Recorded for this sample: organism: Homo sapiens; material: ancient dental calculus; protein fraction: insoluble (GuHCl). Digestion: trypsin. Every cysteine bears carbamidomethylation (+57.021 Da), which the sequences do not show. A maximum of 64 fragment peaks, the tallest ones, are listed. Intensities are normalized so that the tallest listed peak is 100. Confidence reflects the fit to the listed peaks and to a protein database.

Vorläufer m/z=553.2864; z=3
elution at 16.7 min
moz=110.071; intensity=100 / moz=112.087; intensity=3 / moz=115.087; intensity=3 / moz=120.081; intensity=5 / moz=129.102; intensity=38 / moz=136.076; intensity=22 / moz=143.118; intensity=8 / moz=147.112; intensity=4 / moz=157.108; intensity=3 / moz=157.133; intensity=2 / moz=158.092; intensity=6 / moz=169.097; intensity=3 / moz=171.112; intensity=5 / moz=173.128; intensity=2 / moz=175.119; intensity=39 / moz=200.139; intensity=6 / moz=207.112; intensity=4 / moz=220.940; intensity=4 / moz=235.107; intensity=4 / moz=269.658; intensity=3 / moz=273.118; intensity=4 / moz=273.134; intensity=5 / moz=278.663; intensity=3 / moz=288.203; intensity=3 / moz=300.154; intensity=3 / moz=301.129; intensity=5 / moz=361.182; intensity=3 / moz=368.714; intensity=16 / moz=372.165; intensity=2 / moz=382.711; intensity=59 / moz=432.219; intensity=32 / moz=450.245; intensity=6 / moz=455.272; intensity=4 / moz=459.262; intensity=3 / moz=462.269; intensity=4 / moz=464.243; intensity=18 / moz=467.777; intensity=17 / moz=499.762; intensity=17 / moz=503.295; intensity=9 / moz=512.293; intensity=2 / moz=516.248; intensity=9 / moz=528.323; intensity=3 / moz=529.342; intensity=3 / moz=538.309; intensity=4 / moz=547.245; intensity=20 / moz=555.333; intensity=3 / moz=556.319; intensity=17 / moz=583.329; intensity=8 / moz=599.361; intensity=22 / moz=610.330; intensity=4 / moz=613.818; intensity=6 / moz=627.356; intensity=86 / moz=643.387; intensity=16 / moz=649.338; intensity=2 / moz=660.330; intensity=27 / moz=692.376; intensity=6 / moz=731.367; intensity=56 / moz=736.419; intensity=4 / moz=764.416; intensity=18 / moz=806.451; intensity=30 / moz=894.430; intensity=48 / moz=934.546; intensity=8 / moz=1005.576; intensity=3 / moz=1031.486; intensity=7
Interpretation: RAINTAHYALDAADR [firm, 99%]
Chemical formula: C70H112N24O23 | Matched intensity: 75% | Cleavages seen: 10 of 14 | Neutral mass: 1656.837 Da | Residues the ladder does not order: R1-N4, A13-D14
Marked peaks: {"imm(H)": 110.07, "imm(R-NH3)": 112.09, "imm(Y)": 136.08, "y1-H2O": 157.11, "y1-NH3": 158.09, "y1": 175.12, "internal YA-CO": 207.11, "internal YA": 235.11, "b5-H2O^2": 269.66, "y2-NH3": 273.12, "internal HY-CO": 273.13, "b5^2": 278.66, "internal ALD": 300.15, "internal HY": 301.13, "y3": 361.18, "internal AHY": 372.17, "b7^2": 382.71, "y4": 432.22, "b4": 455.27, "b8^2": 464.24, "b9^2": 499.76, "y9^2": 516.25, "a5": 528.32, "b5-H2O": 538.31, "y5": 547.25, "b5": 556.32, "a6": 599.36, "b6-NH3": 610.33, "b11^2": 613.82, "b6": 627.36, "b12^2": 649.34, "y6": 660.33, "y7": 731.37, "a7": 736.42, "b7": 764.42, "y8": 894.43, "y9": 1031.49}